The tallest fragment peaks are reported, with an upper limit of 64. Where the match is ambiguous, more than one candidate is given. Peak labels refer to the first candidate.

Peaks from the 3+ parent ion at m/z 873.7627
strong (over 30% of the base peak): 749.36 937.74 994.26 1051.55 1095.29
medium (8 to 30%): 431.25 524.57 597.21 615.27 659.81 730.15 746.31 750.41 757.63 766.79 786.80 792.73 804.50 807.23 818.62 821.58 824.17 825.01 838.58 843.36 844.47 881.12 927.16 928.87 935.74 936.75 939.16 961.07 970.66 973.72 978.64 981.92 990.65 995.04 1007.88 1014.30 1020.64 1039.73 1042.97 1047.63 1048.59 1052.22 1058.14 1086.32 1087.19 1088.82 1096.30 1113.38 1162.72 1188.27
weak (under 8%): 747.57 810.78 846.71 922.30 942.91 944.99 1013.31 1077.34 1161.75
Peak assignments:
749.36 → y_7
990.65 → y_9
1047.63 → y_10
1162.72 → y_11
766.79 → y_14++
824.17 → y_15++
881.12 → y_16++
937.74 → y_17++
994.26 → y_18++
1051.55 → y_19++
1095.29 → y_20++
1188.27 → y_21++
746.31 → b_6
844.47 → y_8-H2O
615.27 → b_5-H2O
1013.31 → b_18-H2O++
750.41 → y_7 isotope
1048.59 → y_10 isotope
Call: [Formyl]-SEWSDLLNDLQKDGKITAEEATK
How sure: 85%
Could also be: other, probability 15%
Mods: formylation on the N-terminus | Molecular formula: C112H179N29O43 | Precursor mass error: -1.9 ppm | Backbone bonds with an ion: 12 of 22 | Observed mass: 2618.266 Da

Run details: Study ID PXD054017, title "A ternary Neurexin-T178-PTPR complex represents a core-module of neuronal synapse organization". Species listed for the study: Mus musculus and Rattus norvegicus. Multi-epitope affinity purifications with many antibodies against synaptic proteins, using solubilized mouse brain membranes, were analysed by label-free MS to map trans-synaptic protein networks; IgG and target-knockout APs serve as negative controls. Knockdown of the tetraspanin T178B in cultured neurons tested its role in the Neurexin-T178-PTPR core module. Recorded for this sample: material: brain membrane fraction; treatment: affinity purification with anti-RTN4R; method: Orbitrap Elite, CID top10. The enzyme used for digestion was trypsin. Low-resolution MS/MS; allow 0.5 m/z on fragment masses.